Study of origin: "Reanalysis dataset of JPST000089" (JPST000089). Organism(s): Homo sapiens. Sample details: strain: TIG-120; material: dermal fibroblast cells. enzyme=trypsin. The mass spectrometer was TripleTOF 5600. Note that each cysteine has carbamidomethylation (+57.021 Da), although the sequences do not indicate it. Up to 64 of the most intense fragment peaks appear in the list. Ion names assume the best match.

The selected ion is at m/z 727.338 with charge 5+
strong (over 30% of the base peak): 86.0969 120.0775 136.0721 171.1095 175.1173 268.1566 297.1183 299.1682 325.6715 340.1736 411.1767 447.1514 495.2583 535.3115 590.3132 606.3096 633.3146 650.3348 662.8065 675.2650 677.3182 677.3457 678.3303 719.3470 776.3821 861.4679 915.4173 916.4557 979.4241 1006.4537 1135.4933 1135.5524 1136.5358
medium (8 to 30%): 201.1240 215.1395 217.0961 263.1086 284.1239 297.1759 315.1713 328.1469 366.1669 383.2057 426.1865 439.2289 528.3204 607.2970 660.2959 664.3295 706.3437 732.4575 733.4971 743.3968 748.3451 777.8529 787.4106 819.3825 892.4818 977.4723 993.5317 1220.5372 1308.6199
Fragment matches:
  86.0969 imm(L/I)
  171.1095 int AV
  175.1173 y1
  201.1240 int IS
  268.1566 y4 2+
  299.1682 int QAV
  315.1713 b3
  325.6715 y5 2+
  535.3115 y4
  606.3096 b5
  633.3146 y5-NH3
  650.3348 y5
  660.2959 b6-NH3
  662.8065 y11 2+
  677.3182 b6
  678.3303 b6 isotope
  719.3470 y12 2+
  748.3451 y6-NH3
  776.3821 b7
  979.4241 y16 2+
  1006.4537 b9
  1135.4933 b10
  1220.5372 y10-NH3
Potential peptides:
1. KADYQAVDDEIEANLEEFDISEDDIDDGFRR | 90%
Mods: none | Chemical formula: C154H230N40O62 | Calculated mass: 3631.6074 Da | Bonds covered: 12 of 30 | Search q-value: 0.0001